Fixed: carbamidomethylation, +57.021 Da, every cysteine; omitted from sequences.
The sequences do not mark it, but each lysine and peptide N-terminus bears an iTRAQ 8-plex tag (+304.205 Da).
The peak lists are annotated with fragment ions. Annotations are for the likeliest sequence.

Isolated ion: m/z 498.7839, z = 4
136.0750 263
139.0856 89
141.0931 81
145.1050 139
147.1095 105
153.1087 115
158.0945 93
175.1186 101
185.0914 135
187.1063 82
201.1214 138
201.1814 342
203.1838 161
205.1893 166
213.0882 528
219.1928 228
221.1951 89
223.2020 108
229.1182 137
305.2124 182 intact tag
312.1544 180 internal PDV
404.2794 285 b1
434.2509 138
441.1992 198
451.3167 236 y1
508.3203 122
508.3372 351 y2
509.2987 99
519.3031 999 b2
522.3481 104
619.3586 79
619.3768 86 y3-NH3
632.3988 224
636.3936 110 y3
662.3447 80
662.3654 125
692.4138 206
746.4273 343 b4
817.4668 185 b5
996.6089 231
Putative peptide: VDINAPDVEVQGK
Confidence: 0.99
Mods: only the fixed ones
Elemental formula: C73[13C]14H146N22[15N]2O28
Explained intensity: 39%
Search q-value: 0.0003
Protein match: AHNAK nucleoprotein (AHNAK, A0ABI8ARF9)
Location: 3295-3307
Taxon: Felis catus
Residues the ladder does not order: I3-N4, P6-V10

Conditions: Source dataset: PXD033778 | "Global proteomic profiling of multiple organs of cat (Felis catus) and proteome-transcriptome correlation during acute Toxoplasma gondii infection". Sample organism: Felis catus. Experimental condition: time: 7 days post-infection. The proteins underwent trypsin digestion. Measured on TripleTOF 5600.